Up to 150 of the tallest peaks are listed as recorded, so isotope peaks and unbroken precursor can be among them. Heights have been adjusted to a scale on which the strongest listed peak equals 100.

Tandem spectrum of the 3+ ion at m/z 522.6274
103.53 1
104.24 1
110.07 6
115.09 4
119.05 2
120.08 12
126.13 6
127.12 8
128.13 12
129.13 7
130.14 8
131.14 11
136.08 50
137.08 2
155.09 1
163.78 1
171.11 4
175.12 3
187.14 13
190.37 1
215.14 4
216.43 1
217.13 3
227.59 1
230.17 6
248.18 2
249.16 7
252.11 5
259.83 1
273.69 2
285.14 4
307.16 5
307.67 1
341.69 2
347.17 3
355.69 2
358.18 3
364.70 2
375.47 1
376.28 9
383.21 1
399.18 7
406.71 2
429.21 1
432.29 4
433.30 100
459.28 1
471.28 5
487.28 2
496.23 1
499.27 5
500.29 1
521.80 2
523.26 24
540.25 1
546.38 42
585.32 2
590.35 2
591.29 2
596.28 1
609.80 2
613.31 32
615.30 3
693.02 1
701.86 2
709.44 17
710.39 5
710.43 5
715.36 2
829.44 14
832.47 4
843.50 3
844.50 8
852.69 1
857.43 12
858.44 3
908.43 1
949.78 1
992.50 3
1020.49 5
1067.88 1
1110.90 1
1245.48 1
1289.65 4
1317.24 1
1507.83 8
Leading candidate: TLFHNPFYIGK(+229.16) [99%]
Precursor error: -0.1 ppm
Intensity explained: 75%
Bonds covered: 8 of 10
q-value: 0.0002
Taxon: Mus musculus
Order not shown by the fragments: T1-L2, F3-H4
Matched peaks:
| m/z | ion |
|---|---|
| 376.28 | y1 |
| 433.30 | y2 |
| 546.38 | y3 |
| 273.69 | y3^2+ |
| 709.44 | y4 |
| 215.14 | b2 |
| 499.27 | b4 |
| 613.31 | b5 |
| 307.16 | b5^2+ |
| 355.69 | b6^2+ |
| 857.43 | b7 |
| 1020.49 | b8 |
| 596.28 | b5-NH3 |
| 347.17 | b6-NH3^2+ |
| 187.14 | a2 |
| 585.32 | a5 |
| 829.44 | a7 |
| 992.50 | a8 |
| 171.11 | int(IG) |
| 252.11 | int(HN) |
| 285.14 | int(FH) |
| 399.18 | int(FHN) |
| 496.23 | int(FHNP) |
| 110.07 | H immonium |
| 120.08 | F immonium |
| 136.08 | Y immonium |
| 230.17 | cleaved tag |
| 126.13 | reporter |
| 127.12 | reporter |
| 128.13 | reporter |
| 129.13 | reporter |
| 130.14 | reporter |
| 131.14 | reporter |
| 137.08 | Y immonium isotope |

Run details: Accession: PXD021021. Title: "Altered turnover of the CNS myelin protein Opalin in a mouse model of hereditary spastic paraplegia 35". The origin of the sample is Mus musculus. Recorded for this sample: material: brain myelin; mixed conditions: wild type and FA2H knockout at 6, 13 and 17 months. The protease here was trypsin. These spectra were measured on LTQ Orbitrap Velos. The peak lists were processed by MaxQuant, which moves fragments of known charge to their 1+ m/z.